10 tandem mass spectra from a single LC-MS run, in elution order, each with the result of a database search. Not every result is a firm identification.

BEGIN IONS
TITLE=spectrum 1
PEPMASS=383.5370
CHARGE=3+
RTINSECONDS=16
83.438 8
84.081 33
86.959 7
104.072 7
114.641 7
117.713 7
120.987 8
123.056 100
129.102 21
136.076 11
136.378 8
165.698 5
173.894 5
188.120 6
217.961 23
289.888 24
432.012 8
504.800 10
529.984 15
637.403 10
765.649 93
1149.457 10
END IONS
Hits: unknown

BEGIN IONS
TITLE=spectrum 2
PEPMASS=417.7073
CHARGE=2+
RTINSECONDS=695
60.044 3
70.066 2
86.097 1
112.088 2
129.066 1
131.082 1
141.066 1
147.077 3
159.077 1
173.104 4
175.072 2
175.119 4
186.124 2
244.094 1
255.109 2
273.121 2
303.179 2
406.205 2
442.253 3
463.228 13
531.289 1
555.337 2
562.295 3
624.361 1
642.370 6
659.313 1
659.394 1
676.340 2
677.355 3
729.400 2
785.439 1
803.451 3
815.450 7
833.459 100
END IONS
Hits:
* GTNVGSSGR	strong, 95%
Assigned peaks: 60.044 Imm-S; 112.088 Imm-R-NH3; 131.082 a2; 141.066 b2-H2O; 159.077 b2; 175.119 y1; 255.109 b3-H2O; 273.121 b3; 406.205 y4; 463.228 y5; 562.295 y6; 659.313 y7-NH3; 676.340 y7

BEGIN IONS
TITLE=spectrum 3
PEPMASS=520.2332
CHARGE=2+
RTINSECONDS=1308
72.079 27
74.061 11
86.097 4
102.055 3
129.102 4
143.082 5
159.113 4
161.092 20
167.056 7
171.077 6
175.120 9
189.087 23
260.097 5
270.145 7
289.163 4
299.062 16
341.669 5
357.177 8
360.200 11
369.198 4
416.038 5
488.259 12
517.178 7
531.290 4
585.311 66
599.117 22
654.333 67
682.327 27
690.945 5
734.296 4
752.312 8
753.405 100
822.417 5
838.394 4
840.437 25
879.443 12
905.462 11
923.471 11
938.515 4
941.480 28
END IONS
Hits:
* STCYPICGVP	weak, 60%
* none of these	weak, 40%
Assigned peaks: 72.079 Imm-V; 74.061 Imm-T; 86.097 Imm-L/I; 161.092 a2; 171.077 b2-H2O; 189.087 b2; 488.259 y5; 585.311 y6

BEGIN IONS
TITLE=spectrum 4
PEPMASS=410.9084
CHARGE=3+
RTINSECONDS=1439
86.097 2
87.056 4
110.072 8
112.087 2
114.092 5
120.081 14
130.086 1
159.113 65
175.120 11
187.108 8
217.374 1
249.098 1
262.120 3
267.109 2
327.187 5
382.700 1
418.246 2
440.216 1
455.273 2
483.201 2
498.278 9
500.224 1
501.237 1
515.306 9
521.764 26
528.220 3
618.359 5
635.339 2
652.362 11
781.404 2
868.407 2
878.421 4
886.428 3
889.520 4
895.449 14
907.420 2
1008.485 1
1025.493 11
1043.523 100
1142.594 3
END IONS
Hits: unknown

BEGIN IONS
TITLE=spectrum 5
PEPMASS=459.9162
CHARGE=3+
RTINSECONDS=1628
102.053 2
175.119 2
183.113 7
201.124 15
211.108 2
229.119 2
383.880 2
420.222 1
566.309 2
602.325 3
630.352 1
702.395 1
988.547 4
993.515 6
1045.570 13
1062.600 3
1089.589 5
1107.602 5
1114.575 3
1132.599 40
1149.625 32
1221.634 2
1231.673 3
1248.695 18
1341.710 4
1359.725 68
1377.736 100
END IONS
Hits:
* EVSGGSRGGRIFR	strong, 85%
* none of these	very weak, 15%
Assigned peaks: 102.053 a1; 175.119 y1; 201.124 a2; 211.108 b2-H2O; 229.119 b2; 383.880 y11+++; 566.309 y11-H2O++; 988.547 y9-NH3; 1045.570 y10-NH3; 1062.600 y10; 1132.599 y11-NH3; 1149.625 y11; 1231.673 y12-NH3; 1248.695 y12; 1377.736 p

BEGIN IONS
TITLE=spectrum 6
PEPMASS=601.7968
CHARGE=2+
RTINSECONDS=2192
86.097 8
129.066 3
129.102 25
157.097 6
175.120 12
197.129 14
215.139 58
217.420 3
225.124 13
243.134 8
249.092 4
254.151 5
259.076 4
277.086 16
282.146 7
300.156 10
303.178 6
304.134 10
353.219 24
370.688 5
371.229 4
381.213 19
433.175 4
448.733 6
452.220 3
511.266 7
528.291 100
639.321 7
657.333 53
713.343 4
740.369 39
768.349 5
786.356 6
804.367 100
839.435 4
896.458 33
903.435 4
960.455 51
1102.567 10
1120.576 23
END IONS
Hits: no reliable match

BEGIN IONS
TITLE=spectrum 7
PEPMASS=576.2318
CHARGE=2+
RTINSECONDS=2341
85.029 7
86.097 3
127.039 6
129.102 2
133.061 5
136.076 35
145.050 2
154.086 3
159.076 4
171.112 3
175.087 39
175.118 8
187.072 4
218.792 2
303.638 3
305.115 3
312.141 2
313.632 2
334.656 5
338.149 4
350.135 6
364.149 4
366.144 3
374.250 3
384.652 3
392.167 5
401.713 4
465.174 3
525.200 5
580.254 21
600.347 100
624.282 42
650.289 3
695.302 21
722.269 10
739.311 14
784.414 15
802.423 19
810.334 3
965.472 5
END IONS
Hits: unidentified

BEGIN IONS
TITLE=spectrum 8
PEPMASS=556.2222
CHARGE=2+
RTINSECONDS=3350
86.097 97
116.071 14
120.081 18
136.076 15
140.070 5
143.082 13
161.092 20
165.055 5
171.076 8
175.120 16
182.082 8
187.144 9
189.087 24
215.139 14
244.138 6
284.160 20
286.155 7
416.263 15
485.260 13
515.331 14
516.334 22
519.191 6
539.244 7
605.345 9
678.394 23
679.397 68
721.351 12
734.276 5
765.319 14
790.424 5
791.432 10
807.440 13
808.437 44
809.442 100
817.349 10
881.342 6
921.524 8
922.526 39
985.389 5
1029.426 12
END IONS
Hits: unidentified

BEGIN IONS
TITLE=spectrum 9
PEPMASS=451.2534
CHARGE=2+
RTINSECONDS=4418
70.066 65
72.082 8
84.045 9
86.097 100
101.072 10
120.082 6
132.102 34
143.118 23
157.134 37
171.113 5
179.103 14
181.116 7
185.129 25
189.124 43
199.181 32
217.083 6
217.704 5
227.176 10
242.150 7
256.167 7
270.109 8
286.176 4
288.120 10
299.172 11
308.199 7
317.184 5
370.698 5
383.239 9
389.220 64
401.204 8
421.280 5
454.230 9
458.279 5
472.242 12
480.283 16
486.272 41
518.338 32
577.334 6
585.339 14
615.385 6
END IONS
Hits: none found

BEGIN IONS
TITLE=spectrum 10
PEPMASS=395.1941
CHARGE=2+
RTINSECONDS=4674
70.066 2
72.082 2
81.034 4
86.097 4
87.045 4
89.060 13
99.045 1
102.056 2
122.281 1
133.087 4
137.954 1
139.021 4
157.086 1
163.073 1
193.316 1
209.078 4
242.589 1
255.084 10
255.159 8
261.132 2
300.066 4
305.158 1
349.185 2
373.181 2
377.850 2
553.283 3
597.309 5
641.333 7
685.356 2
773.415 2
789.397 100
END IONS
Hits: unknown

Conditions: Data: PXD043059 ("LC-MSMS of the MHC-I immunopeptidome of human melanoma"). The sample under study is from Homo sapiens. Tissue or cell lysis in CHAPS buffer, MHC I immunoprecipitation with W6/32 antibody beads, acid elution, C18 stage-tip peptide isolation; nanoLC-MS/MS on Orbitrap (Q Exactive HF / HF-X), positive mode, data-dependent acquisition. Recorded for this sample: extract: MHC class I immunoprecipitated peptides. No protease step here; the peptides were measured undigested.